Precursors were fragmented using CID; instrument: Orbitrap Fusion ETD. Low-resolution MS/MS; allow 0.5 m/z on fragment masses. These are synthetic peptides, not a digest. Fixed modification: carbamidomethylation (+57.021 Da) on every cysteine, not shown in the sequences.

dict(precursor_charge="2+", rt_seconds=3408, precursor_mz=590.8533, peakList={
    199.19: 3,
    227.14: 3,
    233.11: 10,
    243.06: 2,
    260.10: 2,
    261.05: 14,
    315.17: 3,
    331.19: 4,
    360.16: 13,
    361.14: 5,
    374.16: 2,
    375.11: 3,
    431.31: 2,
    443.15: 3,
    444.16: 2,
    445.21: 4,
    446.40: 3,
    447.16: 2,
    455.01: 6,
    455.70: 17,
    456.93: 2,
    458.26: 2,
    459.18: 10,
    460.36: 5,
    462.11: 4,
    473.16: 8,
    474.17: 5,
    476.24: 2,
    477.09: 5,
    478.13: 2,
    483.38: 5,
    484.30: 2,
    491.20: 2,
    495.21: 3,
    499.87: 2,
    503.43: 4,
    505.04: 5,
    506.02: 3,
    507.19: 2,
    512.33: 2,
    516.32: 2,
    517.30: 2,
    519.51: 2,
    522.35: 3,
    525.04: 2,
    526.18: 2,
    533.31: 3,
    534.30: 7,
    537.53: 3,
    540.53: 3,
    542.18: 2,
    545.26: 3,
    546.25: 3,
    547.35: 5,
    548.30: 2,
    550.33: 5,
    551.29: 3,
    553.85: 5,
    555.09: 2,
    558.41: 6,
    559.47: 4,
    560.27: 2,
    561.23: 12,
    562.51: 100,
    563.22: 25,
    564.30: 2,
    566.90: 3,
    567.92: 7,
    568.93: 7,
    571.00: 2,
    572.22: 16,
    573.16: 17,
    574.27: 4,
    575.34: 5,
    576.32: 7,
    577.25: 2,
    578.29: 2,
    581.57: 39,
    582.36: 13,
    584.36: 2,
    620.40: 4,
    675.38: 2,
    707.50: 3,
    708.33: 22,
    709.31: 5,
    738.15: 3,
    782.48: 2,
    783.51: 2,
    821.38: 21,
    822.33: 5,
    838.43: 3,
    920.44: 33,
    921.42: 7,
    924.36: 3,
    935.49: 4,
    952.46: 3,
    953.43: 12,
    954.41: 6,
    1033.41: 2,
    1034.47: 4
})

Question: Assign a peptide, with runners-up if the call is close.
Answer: FLVLFSLDVK
Assignment confidence: near certain, 99%

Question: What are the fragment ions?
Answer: a2 = 233.11, b2-H2O = 243.06, b2 = 261.05, b3 = 360.16, y3 = 361.14, a4 = 445.21, b4 = 473.16, y4 = 474.17, y5 = 561.23, p-H2O²⁺ = 581.57, y6 = 708.33, y6+i = 709.31, y7 = 821.38, y7+i = 822.33, y8 = 920.44, y8+i = 921.42, b8 = 935.49, b9 = 1034.47

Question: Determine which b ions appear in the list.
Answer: b2, b3, b4, b8 and b9.

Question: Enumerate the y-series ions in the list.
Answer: y3, y4, y5, y6, y7 and y8.

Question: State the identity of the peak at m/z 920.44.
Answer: The ion observed at m/z 920.44 is y8. It represents the last 8 residues (VLFSLDVK), charge 1+.